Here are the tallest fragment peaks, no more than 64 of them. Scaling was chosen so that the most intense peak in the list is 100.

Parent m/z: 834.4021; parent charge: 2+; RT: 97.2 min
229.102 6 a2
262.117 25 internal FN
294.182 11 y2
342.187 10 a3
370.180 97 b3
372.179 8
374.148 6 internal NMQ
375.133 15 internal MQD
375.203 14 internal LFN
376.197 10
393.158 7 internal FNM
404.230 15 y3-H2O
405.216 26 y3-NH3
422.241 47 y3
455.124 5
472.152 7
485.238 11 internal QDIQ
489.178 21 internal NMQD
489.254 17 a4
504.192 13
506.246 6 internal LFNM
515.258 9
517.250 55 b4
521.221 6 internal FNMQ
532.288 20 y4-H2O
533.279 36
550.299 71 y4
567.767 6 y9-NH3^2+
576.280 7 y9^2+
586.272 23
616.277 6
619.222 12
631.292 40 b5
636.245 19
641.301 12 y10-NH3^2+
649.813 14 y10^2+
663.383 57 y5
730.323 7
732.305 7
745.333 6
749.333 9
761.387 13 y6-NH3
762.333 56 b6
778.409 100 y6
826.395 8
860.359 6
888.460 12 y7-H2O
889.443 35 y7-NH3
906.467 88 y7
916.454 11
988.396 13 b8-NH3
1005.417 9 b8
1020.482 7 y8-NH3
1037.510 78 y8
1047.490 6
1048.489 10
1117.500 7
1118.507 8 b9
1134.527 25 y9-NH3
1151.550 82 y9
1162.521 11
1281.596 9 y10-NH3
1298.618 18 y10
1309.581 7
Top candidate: C[Pyro-carbamidomethyl]LLFNMQDIQQFK 70%

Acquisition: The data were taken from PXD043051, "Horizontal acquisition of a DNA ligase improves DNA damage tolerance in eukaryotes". The origin of the sample is Adineta vaga. Recorded for this sample: material: whole animal soluble protein extract. Protease used: trypsin. Instrument: timsTOF Pro.